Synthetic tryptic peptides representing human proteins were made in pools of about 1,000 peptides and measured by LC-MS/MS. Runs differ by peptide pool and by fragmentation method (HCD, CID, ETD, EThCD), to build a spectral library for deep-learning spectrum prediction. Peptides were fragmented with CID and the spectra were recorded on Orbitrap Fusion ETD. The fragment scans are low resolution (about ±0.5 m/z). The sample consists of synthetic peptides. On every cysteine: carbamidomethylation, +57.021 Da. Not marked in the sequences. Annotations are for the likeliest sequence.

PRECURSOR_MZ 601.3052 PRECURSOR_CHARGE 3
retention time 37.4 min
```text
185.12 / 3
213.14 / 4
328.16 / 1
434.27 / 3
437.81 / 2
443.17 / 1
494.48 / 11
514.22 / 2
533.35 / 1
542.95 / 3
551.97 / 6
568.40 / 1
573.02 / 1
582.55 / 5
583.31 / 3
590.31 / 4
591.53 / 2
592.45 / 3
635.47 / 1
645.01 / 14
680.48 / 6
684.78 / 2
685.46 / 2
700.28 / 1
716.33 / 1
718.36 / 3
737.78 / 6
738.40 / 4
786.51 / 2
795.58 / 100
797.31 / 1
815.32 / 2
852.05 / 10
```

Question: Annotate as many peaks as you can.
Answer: 434.27 [y3 +VCR]; 590.31 [y5 +GV]; 718.36 [y7 +GA]; 437.81 [y8^2 +R]; 494.48 [y9^2 +L]; 551.97 [y10^2 +D]; 645.01 [y11^2 +W]; 680.48 [y12^2 +A]; 737.78 [y13^2 +D]; 795.58 [y14^2 +D]; 852.05 [y15^2 +L]; 213.14 [b2 +VL]; 328.16 [b3 +D]; 443.17 [b4 +D]; 514.22 [b5 +A]; 815.32 [b7 +WD]; 684.78 [b13^2]; 185.12 [a2]

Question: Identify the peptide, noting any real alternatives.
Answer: VLDDAWDLRGAGVVCR
Confidence in the match: 0.99

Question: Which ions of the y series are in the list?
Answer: y3, y5, y7, y8, y9, y10, y11, y12, y13, y14 and y15.